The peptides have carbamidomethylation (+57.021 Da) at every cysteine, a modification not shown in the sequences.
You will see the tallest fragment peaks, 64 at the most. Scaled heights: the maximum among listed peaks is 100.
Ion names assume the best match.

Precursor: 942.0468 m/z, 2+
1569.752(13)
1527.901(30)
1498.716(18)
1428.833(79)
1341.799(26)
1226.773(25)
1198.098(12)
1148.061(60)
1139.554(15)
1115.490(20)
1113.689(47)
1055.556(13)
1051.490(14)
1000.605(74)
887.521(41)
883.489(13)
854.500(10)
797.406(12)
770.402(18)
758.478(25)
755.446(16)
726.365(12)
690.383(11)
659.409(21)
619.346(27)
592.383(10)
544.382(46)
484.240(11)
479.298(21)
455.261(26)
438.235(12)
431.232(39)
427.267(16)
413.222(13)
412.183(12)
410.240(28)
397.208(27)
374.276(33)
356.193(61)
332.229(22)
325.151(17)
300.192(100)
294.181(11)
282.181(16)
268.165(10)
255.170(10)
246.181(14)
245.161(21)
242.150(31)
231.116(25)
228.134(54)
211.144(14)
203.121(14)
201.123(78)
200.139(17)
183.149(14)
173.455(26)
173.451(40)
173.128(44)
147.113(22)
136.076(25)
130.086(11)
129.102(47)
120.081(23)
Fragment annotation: 147.113 is y_1; 246.181 is y_2; 374.276 is y_3; 544.382 is y_5; 659.409 is y_6; 758.478 is y_7; 887.521 is y_8; 1000.605 is y_9; 1113.689 is y_10; 1226.773 is y_11; 1341.799 is y_12; 1428.833 is y_13; 1527.901 is y_14; 228.134 is b_3; 356.193 is b_4; 455.261 is b_5; 770.402 is b_8; 883.489 is b_9; 129.102 is y_1-H2O; 130.086 is y_1-NH3; 755.446 is y_14-H2O(2+); 438.235 is b_5-NH3; 200.139 is a_3; 427.267 is a_5; 242.150 is internal LQ
Likeliest peptide: GGLQVSDLILEVDGIKVK, probability 99%
PTMs: none
Elemental formula: C84H147N21O27
Precursor error: +0.8 ppm
Backbone bonds with an ion: 14 of 17
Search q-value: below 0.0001
Protein: Periplasmic serine endoprotease (SMUL_1965, A0AA86ALV4)

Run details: Species listed for the study: Sulfurospirillum multivorans and Sulfurospirillum cavolei NBRC 109482. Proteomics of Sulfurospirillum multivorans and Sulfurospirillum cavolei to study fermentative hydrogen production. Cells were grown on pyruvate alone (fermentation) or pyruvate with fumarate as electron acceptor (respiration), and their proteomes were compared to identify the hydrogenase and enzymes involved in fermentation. The enzyme used for digestion was trypsin. Mass spectrometer Orbitrap Fusion, fragmentation HCD.